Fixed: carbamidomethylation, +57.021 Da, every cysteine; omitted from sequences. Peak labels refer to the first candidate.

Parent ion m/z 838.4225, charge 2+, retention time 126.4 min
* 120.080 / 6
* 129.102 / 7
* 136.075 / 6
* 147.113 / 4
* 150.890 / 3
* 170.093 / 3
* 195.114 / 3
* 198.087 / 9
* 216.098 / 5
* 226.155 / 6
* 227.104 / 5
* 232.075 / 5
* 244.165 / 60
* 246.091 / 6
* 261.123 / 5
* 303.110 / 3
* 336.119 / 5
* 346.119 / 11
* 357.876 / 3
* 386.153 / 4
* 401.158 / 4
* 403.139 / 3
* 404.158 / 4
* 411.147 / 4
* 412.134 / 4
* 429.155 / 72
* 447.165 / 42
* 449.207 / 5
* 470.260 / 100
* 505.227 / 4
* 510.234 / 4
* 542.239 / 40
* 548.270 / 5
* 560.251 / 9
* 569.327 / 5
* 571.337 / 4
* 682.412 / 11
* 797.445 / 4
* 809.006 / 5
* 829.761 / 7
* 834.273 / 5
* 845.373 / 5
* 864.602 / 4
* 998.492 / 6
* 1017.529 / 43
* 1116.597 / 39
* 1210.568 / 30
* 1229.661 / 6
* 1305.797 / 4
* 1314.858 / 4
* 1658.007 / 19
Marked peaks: y1+ 147.11 | y2+ 244.17 | y4+ 470.26 | y5+ 569.33 | y6+ 682.41 | y7+ 797.45 | y9+ 1017.53 | y10+ 1116.60 | y11+ 1229.66 | b2+ 232.08 | b3+ 346.12 | b4+ 447.17 | b5+ 560.25 | y1-H2O+ 129.10 | y2-H2O+ 226.16 | b4-H2O+ 429.16 | b5-H2O+ 542.24 | internal-NT-H2O 198.09 | internal-NT 216.10 | internal-PE 227.10 | internal-MN 246.09 | internal-GYD 336.12 | Imm-Y 136.08
Peptide: [Carbamyl]-GMNTLVGYDLVPEPK
Confidence in the match: 0.90
Modified residues: carbamylation on the N-terminus | Elemental formula: C74H118N18O24S | Calculated monoisotopic mass: 1674.8287 Da | Mass error: +1.0 ppm | Share of listed intensity explained: 76% | Backbone bonds with an ion: 11 of 14 | Protein's organism: Rattus norvegicus | Measured neutral mass: 1674.830 Da

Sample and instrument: Sample source (organism): Rattus norvegicus. Protease used: trypsin. Instrument = Q Exactive.